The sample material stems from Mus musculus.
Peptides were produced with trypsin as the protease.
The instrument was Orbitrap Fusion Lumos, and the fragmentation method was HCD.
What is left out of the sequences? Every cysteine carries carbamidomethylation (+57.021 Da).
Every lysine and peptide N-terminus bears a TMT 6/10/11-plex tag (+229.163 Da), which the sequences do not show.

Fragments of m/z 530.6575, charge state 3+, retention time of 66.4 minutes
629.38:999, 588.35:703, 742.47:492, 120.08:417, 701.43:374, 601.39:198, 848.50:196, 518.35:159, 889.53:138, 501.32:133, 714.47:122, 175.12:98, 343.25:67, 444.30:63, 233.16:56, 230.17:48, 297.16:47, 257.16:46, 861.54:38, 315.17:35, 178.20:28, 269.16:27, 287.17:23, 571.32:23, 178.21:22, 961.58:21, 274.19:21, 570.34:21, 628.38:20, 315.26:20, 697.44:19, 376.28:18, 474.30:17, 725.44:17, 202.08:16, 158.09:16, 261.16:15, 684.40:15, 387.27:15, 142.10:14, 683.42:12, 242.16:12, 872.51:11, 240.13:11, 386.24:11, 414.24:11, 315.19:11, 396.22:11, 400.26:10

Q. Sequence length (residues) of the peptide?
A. It has 13 residues.

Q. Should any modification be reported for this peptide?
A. No modifications to list.

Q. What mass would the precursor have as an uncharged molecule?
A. 1588.951 Da, i.e. (m/z − 1.00728) × 3.

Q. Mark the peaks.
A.
629.38 b4
588.35 y6
742.47 b5
120.08 immonium F
701.43 y7
601.39 a4
848.50 y8
889.53 b6
501.32 b3
714.47 a5
175.12 y1
343.25 b1
444.30 b2
233.16 internal-IF-28
230.17 tag ion
257.16 y2-17
861.54 a6
315.17 internal-LGGS
571.32 y6-17
961.58 y9
274.19 y2
570.34 y6-18
315.26 a1
474.30 y4
725.44 b5-17
202.08 internal-GGS
158.09 y1-17
261.16 internal-IF
684.40 y7-17
387.27 y3
683.42 y7-18
872.51 b6-17

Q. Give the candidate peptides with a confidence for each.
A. LTGQIFLGGSIVR
Conf.: 0.99
Could also be: nothing close

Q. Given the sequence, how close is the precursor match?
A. The calculated value is m/z 530.6574, and the resulting error is +0.2 ppm.

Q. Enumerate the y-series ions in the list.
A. y1, y2, y3, y4, y6, y7, y8 and y9.

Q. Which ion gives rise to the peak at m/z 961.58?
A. Peak m/z 961.58 -> y9: the last 9 residues (IFLGGSIVR), charge 1+.